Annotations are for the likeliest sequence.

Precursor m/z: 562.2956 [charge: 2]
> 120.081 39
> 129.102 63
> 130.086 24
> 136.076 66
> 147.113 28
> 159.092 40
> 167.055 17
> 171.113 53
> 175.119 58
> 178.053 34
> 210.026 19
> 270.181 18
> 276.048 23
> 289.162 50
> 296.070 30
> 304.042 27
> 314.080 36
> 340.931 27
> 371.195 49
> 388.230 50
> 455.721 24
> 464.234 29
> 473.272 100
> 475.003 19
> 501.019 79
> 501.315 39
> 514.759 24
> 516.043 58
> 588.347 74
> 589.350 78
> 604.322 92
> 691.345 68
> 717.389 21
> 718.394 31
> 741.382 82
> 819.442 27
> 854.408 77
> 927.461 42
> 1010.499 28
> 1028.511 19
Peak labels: 147.113 -> y1 +K, 473.272 -> y5, 691.345 -> y7 +SM, 854.408 -> y8 +Y, 1010.499 -> y10 +GV, 171.113 -> b2 +LG, 270.181 -> b3 +V, 129.102 -> y1-H2O, 130.086 -> y1-NH3, 136.076 -> immonium Y
Hits: {"LGVYSMPAGTK": "confident, 99%"}
Mods: none; Calculated monoisotopic mass: 1122.5743 Da; Mass error: +2.1 ppm; Explained intensity: 30%; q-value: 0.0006; From protein: Transducin-like enhancer protein 6 (TLE6, Q9H808); Residues: 525-535; Termini: one end was not made by the enzyme; Order taken from the database: S5-M6, P7-T10

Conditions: Source species: Homo sapiens. Sample conditions: material: oocyte (single cell); time: germinal vesicle stage; treatment: none (immature). The protease used was trypsin. Recorded with HCD fragmentation (instrument: Q Exactive HF).